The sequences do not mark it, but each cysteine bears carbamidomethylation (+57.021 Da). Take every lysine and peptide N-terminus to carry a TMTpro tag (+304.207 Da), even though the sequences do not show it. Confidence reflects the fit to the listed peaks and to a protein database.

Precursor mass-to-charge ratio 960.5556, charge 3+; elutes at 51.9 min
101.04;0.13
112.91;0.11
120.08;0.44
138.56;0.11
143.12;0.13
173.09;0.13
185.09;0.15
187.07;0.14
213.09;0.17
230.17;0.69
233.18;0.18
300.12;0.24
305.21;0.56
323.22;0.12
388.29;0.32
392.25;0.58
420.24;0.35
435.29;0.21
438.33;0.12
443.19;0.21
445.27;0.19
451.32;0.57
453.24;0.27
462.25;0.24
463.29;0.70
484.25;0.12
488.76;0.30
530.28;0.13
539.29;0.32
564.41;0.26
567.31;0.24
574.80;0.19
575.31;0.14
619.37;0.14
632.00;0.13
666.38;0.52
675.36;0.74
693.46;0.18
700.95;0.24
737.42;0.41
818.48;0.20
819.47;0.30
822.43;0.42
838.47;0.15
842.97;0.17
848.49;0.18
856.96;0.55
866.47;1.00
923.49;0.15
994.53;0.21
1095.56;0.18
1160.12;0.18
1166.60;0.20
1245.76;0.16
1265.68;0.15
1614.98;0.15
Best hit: SAPDFTATAVVDGAFKEIK
How sure: almost certain, 99%
PTMs: only the fixed ones | Elemental formula: C113[13C]21H214N24[15N]6O38 | Calculated mass: 2878.6262 Da | Error: +6.5 ppm | Matched intensity: 40% | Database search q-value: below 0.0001 | Protein match: Peroxiredoxin-2 (Prdx2, Q61171) | Position in protein: 11-29 | Species: Mus musculus | Observed mass: 2878.645 Da
Peak annotations:
101.04;0.13 none
112.91;0.11 none
120.08;0.44 imm(F)
138.56;0.11 none
143.12;0.13 none
173.09;0.13 none
185.09;0.15 none
187.07;0.14 none
213.09;0.17 none
230.17;0.69 none
233.18;0.18 none
300.12;0.24 none
305.21;0.56 whole tag
323.22;0.12 none
388.29;0.32 none
392.25;0.58 b(1)
420.24;0.35 none
435.29;0.21 a(2)
438.33;0.12 none
443.19;0.21 none
445.27;0.19 b(2)-H2O
451.32;0.57 y(1)
453.24;0.27 none
462.25;0.24 none
463.29;0.70 b(2)
484.25;0.12 none
488.76;0.30 none
530.28;0.13 none
539.29;0.32 none
564.41;0.26 y(2)
567.31;0.24 none
574.80;0.19 none
575.31;0.14 none
619.37;0.14 none
632.00;0.13 none
666.38;0.52 none
675.36;0.74 b(4)
693.46;0.18 y(3)
700.95;0.24 y(7)++
737.42;0.41 none
818.48;0.20 none
819.47;0.30 none
822.43;0.42 b(5)
838.47;0.15 none
842.97;0.17 none
848.49;0.18 none
856.96;0.55 none
866.47;1.00 none
923.49;0.15 b(6)
994.53;0.21 b(7)
1095.56;0.18 b(8)
1160.12;0.18 none
1166.60;0.20 b(9)
1245.76;0.16 none
1265.68;0.15 b(10)
1614.98;0.15 y(9)

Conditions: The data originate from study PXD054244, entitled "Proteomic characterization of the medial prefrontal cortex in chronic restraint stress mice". Organism of origin: Mus musculus. Experimental condition: material: medial prefrontal cortex. Proteolytic enzyme: trypsin. Data were collected on Orbitrap Fusion Lumos.